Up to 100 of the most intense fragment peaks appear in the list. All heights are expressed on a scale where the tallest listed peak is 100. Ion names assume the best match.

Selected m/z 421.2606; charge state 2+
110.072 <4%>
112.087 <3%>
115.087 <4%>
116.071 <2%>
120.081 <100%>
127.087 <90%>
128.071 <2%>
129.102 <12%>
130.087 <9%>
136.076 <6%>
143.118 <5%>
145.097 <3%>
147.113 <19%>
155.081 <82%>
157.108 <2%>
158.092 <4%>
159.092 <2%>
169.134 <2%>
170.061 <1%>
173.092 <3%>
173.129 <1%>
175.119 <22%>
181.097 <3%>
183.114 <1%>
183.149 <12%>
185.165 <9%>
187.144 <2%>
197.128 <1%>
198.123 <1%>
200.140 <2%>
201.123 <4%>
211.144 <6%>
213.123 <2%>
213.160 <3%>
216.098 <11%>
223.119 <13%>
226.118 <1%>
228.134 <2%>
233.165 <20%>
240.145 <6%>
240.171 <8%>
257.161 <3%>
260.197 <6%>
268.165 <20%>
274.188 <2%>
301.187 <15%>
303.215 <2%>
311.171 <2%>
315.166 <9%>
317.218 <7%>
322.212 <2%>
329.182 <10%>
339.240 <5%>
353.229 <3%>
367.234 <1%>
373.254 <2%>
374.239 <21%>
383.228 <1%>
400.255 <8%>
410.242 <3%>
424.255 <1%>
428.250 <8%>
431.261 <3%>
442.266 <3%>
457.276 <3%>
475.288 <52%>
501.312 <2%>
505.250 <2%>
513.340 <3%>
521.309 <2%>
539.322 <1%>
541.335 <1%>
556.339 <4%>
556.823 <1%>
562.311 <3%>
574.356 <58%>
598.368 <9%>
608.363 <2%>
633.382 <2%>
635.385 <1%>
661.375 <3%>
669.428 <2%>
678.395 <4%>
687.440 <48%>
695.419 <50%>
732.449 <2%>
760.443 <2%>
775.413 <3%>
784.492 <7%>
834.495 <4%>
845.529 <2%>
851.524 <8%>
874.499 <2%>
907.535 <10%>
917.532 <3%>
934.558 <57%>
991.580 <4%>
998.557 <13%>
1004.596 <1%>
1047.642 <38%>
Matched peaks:
- a2, 127.09
- b2, 155.08
- y6, 574.36
- y5, 475.29
- y7, 687.44
- y4, 374.24
- b3, 268.17
- y1, 147.11
- y1-H2O, 129.10
- internal PL-CO, 183.15
- internal TGG, 216.10
- internal TGGI, 329.18
- y1-NH3, 130.09
- internal VTGG, 315.17
- internal LV-CO, 185.17
- a3, 240.17
- y8, 784.49
- y3, 317.22
- internal PL, 211.14
- y2, 260.20
- a4, 339.24
- internal VT, 201.12
- internal LV, 213.16
- y5-H2O, 457.28
- y7-H2O, 669.43
- internal GGI, 228.13
- internal VT-H2O, 183.11
- internal VT-CO, 173.13
- b4, 367.23
Possible peptides:
- GPLVTGGIK (99%)
PTMs: none | Elemental formula: C38H68N10O11 | Monoisotopic mass: 840.5069 Da | Mass error: -0.3 ppm | Explained intensity: 50% | Observed mass: 840.507 Da | Order taken from the database: none

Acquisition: The study's record names Spodoptera frugiperda and Trichoplusia ni. The sample: strain: Sf21; material: cells; extract: tryptic peptides, high pH reversed-phase prefractionated; method: MaxQuant Andromeda peak list, HCD FTMS. Digestion was done with trypsin. Fragment m/z values are singly charged equivalents where a charge could be assigned, and as recorded otherwise.